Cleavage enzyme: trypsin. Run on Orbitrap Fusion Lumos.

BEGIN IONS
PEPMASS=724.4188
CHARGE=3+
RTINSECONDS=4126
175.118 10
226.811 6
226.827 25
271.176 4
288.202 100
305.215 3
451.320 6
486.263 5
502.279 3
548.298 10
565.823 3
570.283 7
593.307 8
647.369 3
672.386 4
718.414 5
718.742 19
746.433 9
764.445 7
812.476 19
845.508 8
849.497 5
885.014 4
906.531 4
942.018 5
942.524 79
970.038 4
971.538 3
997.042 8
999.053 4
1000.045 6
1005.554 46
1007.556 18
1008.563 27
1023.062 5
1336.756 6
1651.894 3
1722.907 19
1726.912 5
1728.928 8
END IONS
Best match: (+304.21)-GADK(+304.21)QVIGQVAADLR + a sodium ion in place of a proton (+21.982 Da) (site open)
Certainty: fairly confident
Runners-up: none close
Labelled peaks:
- 175.118: y1
- 288.202: y2
- 942.524: y9
- 570.283: b3
- 565.823: b5(2+)
- 764.445: b9(2+)
- 849.497: b11(2+)
- 885.014: b12(2+)
- 999.053: b14(2+)
- 271.176: y2-NH3
- 718.414: p-H2O(3+)
- 718.742: p-NH3(3+)
- 305.215: whole tag